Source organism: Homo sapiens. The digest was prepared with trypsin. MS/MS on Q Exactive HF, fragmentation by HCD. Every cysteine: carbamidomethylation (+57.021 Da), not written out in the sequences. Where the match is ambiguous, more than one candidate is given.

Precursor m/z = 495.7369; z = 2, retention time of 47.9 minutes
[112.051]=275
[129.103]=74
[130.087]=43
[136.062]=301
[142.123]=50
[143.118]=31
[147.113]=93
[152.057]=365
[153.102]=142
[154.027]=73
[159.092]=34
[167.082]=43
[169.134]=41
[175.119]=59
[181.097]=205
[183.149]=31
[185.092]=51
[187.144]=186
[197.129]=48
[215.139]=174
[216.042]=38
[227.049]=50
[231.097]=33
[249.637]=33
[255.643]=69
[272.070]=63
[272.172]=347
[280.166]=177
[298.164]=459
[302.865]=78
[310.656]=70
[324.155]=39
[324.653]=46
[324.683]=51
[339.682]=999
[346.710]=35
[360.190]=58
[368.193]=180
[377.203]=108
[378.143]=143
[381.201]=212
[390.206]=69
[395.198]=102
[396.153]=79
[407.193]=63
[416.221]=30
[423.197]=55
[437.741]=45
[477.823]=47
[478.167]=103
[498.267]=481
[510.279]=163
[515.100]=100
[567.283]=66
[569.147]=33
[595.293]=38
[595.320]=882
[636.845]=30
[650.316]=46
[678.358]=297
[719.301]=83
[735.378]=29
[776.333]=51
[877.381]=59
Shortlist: {"LTT[Phospho]PPEPR": 0.99}
Modified residues: phosphorylation on T3; Chemical formula: C40H68N11O16P; Monoisotopic mass: 989.4583 Da; From protein: Spectrin beta chain, non-erythrocytic 4 (SPTBN4, Q9H254); Precursor neutral mass: 989.459 Da; Order not shown by the fragments: P5-E6
Explained peaks:
m/z 175.119: y(1)
m/z 187.144: a(2)
m/z 197.129: b(2)-H2O
m/z 215.139: b(2)
m/z 249.637: y(4)++
m/z 272.172: y(2)
m/z 298.164: y(5)++
m/z 324.155: PPE internal
m/z 339.682: y(6)-H3PO4++
m/z 378.143: b(3)-H2O
m/z 390.206: y(7)-H3PO4++
m/z 396.153: b(3)
m/z 498.267: y(4)
m/z 595.320: y(5)
m/z 678.358: y(6)-H3PO4
m/z 719.301: b(6)
m/z 776.333: y(6)
m/z 877.381: y(7)